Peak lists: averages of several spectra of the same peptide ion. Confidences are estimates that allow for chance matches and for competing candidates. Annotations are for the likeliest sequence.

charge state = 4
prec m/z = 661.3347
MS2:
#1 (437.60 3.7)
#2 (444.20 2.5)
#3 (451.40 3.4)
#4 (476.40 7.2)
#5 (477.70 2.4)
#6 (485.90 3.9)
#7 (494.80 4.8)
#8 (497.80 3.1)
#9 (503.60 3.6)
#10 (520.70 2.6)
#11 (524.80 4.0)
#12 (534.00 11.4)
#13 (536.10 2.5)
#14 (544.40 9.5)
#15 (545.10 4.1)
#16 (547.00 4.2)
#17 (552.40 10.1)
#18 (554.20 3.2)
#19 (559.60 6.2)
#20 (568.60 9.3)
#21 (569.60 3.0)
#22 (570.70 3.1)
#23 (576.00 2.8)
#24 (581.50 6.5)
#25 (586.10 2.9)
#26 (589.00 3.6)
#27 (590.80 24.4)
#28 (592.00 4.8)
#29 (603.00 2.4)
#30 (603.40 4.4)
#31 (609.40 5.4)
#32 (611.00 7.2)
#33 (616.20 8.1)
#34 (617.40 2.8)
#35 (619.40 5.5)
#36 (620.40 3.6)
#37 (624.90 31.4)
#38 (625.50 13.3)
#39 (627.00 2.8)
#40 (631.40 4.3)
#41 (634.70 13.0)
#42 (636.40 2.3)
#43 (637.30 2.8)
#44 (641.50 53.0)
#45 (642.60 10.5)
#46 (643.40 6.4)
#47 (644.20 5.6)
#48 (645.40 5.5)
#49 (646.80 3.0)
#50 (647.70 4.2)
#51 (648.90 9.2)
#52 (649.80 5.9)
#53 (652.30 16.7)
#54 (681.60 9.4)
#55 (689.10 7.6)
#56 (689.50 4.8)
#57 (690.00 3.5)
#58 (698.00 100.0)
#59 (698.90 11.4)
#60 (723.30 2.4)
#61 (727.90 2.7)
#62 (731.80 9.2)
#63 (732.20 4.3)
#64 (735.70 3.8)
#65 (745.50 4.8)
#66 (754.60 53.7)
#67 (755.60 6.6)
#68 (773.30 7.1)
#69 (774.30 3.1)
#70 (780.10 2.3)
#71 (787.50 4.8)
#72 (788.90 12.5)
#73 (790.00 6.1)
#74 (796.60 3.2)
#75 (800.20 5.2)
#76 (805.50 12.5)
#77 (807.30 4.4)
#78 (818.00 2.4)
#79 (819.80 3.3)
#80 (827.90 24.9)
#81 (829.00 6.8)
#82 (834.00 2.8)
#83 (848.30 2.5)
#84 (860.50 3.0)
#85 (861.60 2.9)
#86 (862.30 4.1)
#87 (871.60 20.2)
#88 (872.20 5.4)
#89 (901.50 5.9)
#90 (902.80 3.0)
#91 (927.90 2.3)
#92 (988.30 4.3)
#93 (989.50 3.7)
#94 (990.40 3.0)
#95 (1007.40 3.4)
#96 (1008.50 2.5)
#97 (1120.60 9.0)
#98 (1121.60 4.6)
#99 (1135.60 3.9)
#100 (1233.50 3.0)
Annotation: y8++ = 534.00; y9++ +N = 590.80; y10++ +T = 641.50; y11++ +I = 698.00; y12++ +L = 754.60; y13++ +F = 827.90; y13+++ = 552.40; y14++ +S = 871.60; b8+ = 901.50; b10+ +SF = 1135.60; b10++ = 568.60; b11++ +L = 624.90; b12++ +I = 681.60; b13++ +T = 731.80; b14++ +N = 788.90; b11-H2O++ or b11-NH3++ = 616.20
First choice: KPVQGYDISFLITNYHTEEM(+15.99)LK
Conf.: very strong, 98%
Modifications: oxidation on M20; Chemical formula: C120H184N28O37S; Theoretical neutral mass: 2641.3098 Da; Share of listed intensity explained: 49%; Bonds covered: 7 of 21; Species: Schizosaccharomyces pombe; Residues the ladder does not order: K1-I8, Y15-K22

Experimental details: The sample comes from Schizosaccharomyces pombe. How were the ions fragmented? By CID. Fragment m/z values are accurate only to about 0.5.